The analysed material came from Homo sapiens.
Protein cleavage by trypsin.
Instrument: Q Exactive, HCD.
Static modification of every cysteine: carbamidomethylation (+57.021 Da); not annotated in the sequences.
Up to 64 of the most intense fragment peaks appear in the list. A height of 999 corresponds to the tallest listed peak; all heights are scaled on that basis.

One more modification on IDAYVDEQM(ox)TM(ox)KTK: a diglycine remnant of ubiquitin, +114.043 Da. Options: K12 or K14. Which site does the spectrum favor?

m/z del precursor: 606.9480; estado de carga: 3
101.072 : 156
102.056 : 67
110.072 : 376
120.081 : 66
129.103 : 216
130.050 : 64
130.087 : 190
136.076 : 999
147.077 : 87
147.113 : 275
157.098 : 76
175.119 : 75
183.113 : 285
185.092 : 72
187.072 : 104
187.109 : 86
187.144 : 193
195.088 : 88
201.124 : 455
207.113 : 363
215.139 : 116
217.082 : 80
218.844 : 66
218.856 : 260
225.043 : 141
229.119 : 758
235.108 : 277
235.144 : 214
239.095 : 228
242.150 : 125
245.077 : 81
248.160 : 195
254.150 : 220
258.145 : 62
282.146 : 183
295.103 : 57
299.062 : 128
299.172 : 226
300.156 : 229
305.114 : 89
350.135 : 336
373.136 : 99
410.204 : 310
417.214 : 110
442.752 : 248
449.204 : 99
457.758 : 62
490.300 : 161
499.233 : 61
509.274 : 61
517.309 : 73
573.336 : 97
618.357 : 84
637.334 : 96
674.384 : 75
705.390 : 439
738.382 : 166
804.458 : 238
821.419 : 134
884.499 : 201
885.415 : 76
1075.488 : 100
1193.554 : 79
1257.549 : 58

K12 is the site: IDAYVDEQM(ox)TM(ox)K(gg)TK. Ion evidence (y_1 at 147.113 and y_2 at 248.160) fits K12, not K14.

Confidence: very strong
Peak labels:
101.072 → immonium Q
102.056 → immonium E
129.103 → y_1-18
130.087 → y_1-17
136.076 → immonium Y
147.113 → y_1
201.124 → a_2
229.119 → b_2
248.160 → y_2
282.146 → b_3-18
300.156 → b_3
350.135 → internal DAY
373.136 → internal DEQ
449.204 → internal DAYV
490.300 → y_3
573.336 → y_4-64
637.334 → y_4
674.384 → y_5-64
738.382 → y_5
821.419 → y_6-64
885.415 → y_6
1193.554 → y_9-64
1257.549 → y_9